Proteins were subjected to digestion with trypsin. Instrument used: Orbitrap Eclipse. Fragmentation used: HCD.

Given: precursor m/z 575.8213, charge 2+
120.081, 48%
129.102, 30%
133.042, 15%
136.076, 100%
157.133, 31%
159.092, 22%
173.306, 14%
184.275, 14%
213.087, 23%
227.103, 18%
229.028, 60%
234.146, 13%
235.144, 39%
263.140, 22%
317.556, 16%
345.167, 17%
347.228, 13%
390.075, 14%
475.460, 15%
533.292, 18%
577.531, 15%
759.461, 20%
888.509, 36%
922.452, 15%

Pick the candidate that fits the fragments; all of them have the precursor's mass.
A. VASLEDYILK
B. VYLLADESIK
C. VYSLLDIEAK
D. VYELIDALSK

Answer: D
Totals of matched b and y ions: 0 for A, 3 for B, 2 for C and 6 for D.

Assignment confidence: almost certain
Fragment matches:
129.10 y1-H2O+
136.08 Imm-Y
234.15 y2+
235.14 a2+
263.14 b2+
347.23 y3+
533.29 y5+
759.46 y7+
888.51 y8+